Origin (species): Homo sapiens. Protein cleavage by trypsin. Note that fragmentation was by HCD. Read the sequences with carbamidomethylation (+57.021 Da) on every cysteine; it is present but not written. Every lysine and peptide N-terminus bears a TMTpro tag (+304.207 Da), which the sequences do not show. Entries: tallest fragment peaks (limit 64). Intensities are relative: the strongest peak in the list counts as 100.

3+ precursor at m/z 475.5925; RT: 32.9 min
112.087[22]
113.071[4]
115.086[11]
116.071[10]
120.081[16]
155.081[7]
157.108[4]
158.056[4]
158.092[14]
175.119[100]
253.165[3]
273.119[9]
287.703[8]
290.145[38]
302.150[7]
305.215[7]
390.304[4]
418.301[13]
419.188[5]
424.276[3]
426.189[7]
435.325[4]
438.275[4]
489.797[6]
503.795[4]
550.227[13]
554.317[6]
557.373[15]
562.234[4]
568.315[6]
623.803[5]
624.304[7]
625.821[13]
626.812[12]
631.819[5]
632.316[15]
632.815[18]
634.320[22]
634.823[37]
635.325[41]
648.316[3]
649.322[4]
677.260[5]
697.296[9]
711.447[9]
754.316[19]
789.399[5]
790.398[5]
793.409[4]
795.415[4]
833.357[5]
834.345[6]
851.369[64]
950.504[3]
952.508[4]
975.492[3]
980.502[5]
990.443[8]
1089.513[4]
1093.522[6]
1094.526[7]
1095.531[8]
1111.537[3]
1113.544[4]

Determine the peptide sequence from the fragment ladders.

At charge 3+, a precursor m/z of 475.5925 gives a neutral mass of 1423.756 Da.

y ions, from the C-terminus, starting at water plus a proton (19.018):
y1 175.119: +156.101 = R
y2 290.145: +115.026 = D
y3 419.188: +129.043 = E
y4 550.227: +131.039 = M
y5 697.296: +147.069 = F
y6 754.316: +57.020 = G
y7 851.369: +97.053 = P
From: last y ion; to: whole peptide (MH+); difference: 573.39 = a gap consistent with L/I + R, after taking off the terminal +304.21

What the steps support is <gap 573.39>PGFMEDR; they leave the rest open.

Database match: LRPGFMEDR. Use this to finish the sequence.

[+304.2071]-LR weighs 573.392, for the gap of 573.39.
Calculated mass 1423.757 Da; observed 1423.756 Da.

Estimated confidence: near certain, 99%
Marked peaks:
mz,ion
112.087,imm R-NH3
120.081,imm F
155.081,PG internal
157.108,y1-H2O
158.092,y1-NH3
175.119,y1
273.119,y2-NH3
287.703,b2 2+
290.145,y2
302.150,PGF internal
305.215,intact tag
390.304,a1
418.301,b1
419.188,y3
426.189,y7 2+
438.275,b5 2+
503.795,b6 2+
550.227,y4
557.373,b2-NH3
562.234,PGFME internal
568.315,b7 2+
677.260,PGFMED internal
697.296,y5
711.447,b4-NH3
754.316,y6
833.357,y7-H2O
834.345,y7-NH3
851.369,y7
990.443,y8-NH3